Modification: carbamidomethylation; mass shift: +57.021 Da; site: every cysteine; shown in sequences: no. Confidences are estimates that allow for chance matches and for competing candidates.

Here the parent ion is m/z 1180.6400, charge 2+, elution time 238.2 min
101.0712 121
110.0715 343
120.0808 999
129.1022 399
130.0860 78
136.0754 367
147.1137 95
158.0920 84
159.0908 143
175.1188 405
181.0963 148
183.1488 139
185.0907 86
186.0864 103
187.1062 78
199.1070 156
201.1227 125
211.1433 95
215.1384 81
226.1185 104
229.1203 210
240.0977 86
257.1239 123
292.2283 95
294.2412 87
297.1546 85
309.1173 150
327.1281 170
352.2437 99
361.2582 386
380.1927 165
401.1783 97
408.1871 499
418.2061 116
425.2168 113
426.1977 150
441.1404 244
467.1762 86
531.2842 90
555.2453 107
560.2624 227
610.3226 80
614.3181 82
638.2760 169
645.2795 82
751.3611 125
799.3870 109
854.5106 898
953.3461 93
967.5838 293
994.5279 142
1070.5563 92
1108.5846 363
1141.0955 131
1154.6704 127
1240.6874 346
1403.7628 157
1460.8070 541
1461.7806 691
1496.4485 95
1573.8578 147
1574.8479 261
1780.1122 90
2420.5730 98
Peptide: QGASVETLLGYSWLPILLNER at M+1
Confidence: 90%
PTMs: none; Matched intensity: 39%; Bonds covered: 11 of 20; Species: Homo sapiens; Observed mass: 2359.265 Da (M+1 peak)
Ions assigned: [(854.5106, "y7+"), (1460.8070, "y12+"), (175.1188, "y1+"), (136.0754, "imm(Y)"), (1240.6874, "y10+"), (967.5838, "y8+"), (1574.8479, "y13+ M+1"), (327.1281, "b4-NH3+"), (1403.7628, "y11+"), (426.1977, "b5-NH3+"), (1573.8578, "y13+"), (159.0908, "imm(W)"), (257.1239, "b3+"), (101.0712, "a1+"), (418.2061, "y3+"), (425.2168, "b5-H2O+"), (555.2453, "b6-NH3+"), (186.0864, "b2+"), (401.1783, "y3-NH3+"), (531.2842, "y4+"), (240.0977, "b3-NH3+"), (158.0920, "a2+")]

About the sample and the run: Species sampled: Homo sapiens. Experimental condition: material: peripheral blood mononuclear cells; treatment: inflammatory stimulation; extract: nuclear proteins; method: Q Exactive LC-MS/MS. Peptides were produced with trypsin as the protease. Method used for fragmentation: HCD.